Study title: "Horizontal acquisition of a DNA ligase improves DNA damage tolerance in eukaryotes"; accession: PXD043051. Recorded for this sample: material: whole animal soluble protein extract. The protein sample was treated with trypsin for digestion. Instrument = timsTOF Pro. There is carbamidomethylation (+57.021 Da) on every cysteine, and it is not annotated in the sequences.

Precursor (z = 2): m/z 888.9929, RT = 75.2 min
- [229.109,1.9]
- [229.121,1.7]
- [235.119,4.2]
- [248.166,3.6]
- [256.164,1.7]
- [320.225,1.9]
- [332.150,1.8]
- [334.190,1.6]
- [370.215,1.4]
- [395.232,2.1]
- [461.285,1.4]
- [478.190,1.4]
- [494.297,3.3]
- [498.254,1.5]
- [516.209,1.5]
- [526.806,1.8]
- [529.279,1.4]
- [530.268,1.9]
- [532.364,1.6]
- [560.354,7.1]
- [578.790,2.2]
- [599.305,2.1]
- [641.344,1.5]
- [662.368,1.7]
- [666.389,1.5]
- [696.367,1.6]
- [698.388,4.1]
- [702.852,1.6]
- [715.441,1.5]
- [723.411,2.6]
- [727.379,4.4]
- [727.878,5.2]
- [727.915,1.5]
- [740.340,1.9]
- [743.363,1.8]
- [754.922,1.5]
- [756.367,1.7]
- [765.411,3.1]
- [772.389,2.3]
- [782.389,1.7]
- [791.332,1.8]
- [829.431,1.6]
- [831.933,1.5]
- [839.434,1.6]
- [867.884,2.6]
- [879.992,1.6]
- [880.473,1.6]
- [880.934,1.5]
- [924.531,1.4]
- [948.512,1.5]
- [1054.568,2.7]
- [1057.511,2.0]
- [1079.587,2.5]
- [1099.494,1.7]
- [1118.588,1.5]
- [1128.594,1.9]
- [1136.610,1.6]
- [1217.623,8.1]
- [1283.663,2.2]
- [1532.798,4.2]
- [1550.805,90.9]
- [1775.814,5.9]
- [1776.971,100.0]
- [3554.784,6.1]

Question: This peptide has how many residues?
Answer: It contains 15 residues.

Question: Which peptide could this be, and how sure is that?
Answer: LLPHVYENIGFVFTK
Assignment confidence: very strong

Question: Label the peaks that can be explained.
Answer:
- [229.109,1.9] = n/a
- [229.121,1.7] = n/a
- [235.119,4.2] = int(PH)
- [248.166,3.6] = n/a
- [256.164,1.7] = n/a
- [320.225,1.9] = n/a
- [332.150,1.8] = n/a
- [334.190,1.6] = int(PHV)
- [370.215,1.4] = n/a
- [395.232,2.1] = y3
- [461.285,1.4] = b4
- [478.190,1.4] = n/a
- [494.297,3.3] = y4
- [498.254,1.5] = n/a
- [516.209,1.5] = n/a
- [526.806,1.8] = n/a
- [529.279,1.4] = n/a
- [530.268,1.9] = n/a
- [532.364,1.6] = a5
- [560.354,7.1] = b5
- [578.790,2.2] = n/a
- [599.305,2.1] = n/a
- [641.344,1.5] = n/a
- [662.368,1.7] = n/a
- [666.389,1.5] = n/a
- [696.367,1.6] = n/a
- [698.388,4.1] = y6
- [702.852,1.6] = n/a
- [715.441,1.5] = n/a
- [723.411,2.6] = b6
- [727.379,4.4] = y12(2+)
- [727.878,5.2] = y12(2+) isotope
- [727.915,1.5] = n/a
- [740.340,1.9] = int(PHVYEN)
- [743.363,1.8] = n/a
- [754.922,1.5] = n/a
- [756.367,1.7] = n/a
- [765.411,3.1] = b13(2+)
- [772.389,2.3] = n/a
- [782.389,1.7] = n/a
- [791.332,1.8] = n/a
- [829.431,1.6] = n/a
- [831.933,1.5] = n/a
- [839.434,1.6] = n/a
- [867.884,2.6] = n/a
- [879.992,1.6] = prec-18(2+)
- [880.473,1.6] = prec-17(2+)
- [880.934,1.5] = n/a
- [924.531,1.4] = n/a
- [948.512,1.5] = n/a
- [1054.568,2.7] = y9
- [1057.511,2.0] = n/a
- [1079.587,2.5] = b9
- [1099.494,1.7] = n/a
- [1118.588,1.5] = b10-18
- [1128.594,1.9] = n/a
- [1136.610,1.6] = b10
- [1217.623,8.1] = y10
- [1283.663,2.2] = b11
- [1532.798,4.2] = y13-18
- [1550.805,90.9] = y13
- [1775.814,5.9] = n/a
- [1776.971,100.0] = prec
- [3554.784,6.1] = n/a

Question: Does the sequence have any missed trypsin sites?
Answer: No.